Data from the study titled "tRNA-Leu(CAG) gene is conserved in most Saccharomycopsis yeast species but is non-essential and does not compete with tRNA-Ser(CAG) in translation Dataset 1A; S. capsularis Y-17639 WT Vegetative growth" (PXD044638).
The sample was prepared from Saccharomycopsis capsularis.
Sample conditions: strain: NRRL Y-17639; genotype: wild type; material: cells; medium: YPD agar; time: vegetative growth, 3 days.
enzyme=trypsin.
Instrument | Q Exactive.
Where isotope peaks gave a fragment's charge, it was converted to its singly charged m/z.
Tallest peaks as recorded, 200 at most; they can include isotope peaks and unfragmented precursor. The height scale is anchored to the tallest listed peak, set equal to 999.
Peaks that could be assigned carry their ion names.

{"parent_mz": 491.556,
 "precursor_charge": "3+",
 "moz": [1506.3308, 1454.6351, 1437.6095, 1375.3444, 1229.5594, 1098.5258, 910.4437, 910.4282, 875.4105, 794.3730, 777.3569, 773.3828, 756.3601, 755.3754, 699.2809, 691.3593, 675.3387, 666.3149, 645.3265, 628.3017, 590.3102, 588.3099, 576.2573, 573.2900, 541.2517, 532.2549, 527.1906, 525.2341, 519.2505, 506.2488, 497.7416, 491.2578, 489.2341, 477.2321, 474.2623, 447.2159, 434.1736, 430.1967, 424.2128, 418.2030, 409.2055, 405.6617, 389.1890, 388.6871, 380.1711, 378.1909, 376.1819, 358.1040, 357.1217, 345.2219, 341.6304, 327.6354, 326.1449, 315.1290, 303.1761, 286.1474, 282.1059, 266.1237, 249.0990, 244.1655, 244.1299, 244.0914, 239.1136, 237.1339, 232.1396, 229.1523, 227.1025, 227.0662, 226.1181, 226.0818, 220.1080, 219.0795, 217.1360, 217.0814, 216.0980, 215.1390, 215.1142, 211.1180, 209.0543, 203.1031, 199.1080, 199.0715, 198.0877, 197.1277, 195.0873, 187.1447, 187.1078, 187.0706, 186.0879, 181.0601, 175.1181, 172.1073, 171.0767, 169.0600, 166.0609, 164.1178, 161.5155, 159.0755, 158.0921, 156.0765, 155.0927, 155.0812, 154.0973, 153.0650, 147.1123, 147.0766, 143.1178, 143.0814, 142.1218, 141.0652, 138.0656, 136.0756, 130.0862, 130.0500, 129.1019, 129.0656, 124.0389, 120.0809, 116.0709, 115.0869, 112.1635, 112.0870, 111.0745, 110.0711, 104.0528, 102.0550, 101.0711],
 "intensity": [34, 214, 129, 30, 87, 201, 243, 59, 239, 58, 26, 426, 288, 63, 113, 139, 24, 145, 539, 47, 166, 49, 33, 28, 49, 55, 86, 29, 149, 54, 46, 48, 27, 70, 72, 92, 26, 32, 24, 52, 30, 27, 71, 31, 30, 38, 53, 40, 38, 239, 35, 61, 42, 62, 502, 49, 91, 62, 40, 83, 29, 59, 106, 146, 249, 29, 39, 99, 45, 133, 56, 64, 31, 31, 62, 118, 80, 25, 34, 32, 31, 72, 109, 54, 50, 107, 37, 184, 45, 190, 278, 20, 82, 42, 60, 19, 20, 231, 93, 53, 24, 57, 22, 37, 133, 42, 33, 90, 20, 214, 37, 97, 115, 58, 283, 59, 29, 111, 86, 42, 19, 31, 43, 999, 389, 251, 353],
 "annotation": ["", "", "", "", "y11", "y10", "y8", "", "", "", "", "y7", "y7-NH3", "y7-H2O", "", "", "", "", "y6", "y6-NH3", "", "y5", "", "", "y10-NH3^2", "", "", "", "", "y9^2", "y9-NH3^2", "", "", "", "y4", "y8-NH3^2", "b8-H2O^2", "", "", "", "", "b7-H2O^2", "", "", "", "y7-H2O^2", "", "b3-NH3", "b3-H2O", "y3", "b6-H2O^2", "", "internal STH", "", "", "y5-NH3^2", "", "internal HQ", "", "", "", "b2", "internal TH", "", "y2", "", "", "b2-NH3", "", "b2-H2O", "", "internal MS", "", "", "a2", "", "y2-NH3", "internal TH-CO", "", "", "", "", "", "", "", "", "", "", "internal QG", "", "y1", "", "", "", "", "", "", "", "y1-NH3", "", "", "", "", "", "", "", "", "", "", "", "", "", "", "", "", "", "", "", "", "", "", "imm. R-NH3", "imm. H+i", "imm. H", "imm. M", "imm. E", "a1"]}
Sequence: QDMSTHQGNELGR
How sure: 99%
Modified residues: none
Molecular formula: C57H93N21O23S
Calculated mass: 1471.6474 Da
Explained intensity: 48%
Bond coverage: 11 of 12
Protein match: General negative regulator of transcription subunit 4 (DASC09_045150, A0AAV5QSC1)
Protein positions: 244-256
Observed mass: 1471.646 Da
Stretches of unproven order: Q1-D2